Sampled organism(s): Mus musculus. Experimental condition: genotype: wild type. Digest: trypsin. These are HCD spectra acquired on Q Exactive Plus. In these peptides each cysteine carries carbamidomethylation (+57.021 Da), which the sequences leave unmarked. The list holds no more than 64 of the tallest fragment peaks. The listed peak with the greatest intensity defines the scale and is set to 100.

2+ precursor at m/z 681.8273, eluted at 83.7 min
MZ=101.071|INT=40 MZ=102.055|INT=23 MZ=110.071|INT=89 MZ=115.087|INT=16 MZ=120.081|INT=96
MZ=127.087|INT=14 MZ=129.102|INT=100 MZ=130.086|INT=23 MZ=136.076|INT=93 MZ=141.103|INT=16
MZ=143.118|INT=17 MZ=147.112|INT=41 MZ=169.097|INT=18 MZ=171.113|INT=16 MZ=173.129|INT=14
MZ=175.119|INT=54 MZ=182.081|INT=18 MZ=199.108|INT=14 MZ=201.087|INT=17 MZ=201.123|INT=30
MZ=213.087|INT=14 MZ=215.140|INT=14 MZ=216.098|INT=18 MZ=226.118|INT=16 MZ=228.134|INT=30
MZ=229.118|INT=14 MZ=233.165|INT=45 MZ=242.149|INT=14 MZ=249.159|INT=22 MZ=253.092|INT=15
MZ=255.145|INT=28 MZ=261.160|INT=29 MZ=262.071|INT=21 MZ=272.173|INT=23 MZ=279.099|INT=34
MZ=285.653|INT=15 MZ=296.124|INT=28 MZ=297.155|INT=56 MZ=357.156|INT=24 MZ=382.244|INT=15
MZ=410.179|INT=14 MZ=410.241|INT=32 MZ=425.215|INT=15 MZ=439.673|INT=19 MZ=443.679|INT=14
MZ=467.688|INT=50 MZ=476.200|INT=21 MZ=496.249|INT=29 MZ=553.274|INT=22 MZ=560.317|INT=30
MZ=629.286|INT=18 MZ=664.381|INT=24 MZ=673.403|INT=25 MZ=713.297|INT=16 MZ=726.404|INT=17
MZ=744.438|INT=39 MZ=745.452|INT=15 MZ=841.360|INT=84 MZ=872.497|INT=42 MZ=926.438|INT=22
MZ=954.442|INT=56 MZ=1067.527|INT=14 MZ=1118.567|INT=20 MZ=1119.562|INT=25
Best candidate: HSSLAGCQIINY
Assignment confidence: 0.99
Chemical formula: C58H91N17O19S; Calculated monoisotopic mass: 1361.6398 Da; Precursor mass error: +0.2 ppm; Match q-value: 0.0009; Stretches of unproven order: H1-L4
Fragment assignments:
182.081 → y1 +Y
296.124 → y2 +N
425.215 → b4
496.249 → b5 +A
553.274 → b6 +G
713.297 → b7 +C
357.156 → b7++
841.360 → b8 +Q
954.442 → b9 +I
1067.527 → b10 +I
279.099 → y2-NH3
242.149 → internal LAG
101.071 → imm. Q
110.071 → imm. H
136.076 → imm. Y